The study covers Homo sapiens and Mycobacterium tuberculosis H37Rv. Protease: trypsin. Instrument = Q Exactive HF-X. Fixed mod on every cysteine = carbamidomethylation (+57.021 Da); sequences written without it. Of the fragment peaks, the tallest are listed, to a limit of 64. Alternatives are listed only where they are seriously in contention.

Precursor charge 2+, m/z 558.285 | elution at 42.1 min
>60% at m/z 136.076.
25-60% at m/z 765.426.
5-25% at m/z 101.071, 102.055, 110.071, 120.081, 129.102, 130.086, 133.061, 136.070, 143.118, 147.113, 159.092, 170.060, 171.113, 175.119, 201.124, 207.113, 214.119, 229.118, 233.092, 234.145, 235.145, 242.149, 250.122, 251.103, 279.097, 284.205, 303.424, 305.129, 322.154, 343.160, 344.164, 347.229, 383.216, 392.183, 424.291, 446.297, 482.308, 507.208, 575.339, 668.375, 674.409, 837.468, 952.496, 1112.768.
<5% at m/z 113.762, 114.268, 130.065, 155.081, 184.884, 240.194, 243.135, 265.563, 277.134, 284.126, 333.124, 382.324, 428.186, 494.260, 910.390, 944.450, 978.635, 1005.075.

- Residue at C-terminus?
  That is lysine (K).

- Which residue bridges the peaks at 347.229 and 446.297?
  gap=99.068; residue=valine (V); residue mass=99.068

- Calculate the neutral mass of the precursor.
  The value is 1114.555 Da, the product of (m/z − 1.00728) and 2.

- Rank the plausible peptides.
  YDYVEVLSK
Confidence: 0.99

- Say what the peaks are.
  [(102.055, "immonium E"), (129.102, "y1-18"), (130.086, "y1-17"), (136.076, "immonium Y"), (147.113, "y1"), (234.145, "y2"), (251.103, "a2"), (279.097, "b2"), (347.229, "y3"), (392.183, "internal YVE"), (446.297, "y4"), (507.208, "internal DYVE"), (575.339, "y5"), (674.409, "y6"), (837.468, "y7"), (952.496, "y8")]

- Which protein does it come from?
  Decaprenyl-phosphate phosphoribosyltransferase (Rv3806c, P9WFR5, Mycobacterium tuberculosis), residues 46 to 54.

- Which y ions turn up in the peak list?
  y1, y2, y3, y4, y5, y6, y7 and y8.

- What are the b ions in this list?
  b2.

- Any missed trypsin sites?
  Missed sites: 0.